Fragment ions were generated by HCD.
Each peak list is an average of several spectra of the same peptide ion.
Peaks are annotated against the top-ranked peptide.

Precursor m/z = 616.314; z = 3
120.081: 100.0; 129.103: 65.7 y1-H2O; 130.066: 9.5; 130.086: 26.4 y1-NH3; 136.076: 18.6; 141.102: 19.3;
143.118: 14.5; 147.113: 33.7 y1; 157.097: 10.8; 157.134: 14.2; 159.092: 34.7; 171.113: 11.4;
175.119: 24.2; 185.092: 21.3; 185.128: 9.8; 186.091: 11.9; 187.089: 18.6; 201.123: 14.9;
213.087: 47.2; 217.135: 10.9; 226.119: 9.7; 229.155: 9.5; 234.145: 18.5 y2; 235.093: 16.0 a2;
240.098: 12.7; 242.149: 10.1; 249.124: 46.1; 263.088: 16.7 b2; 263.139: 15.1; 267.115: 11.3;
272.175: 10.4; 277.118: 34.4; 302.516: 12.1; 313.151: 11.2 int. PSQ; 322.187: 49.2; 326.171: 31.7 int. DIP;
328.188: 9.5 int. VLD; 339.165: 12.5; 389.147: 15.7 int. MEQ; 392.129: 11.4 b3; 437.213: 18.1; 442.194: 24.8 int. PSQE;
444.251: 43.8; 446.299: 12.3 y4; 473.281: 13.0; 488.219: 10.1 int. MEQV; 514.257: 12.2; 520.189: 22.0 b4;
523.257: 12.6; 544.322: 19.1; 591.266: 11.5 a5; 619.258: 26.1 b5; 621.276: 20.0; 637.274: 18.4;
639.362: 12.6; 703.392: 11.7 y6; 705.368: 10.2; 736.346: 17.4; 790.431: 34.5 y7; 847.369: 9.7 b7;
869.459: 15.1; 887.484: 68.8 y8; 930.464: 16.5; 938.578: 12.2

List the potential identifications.
1. MMEQVLDIPSQEVISK, 99%

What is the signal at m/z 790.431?
The annotation at m/z 790.431 is y7, which stands for the last 7 residues (SQEVISK), charge 1+.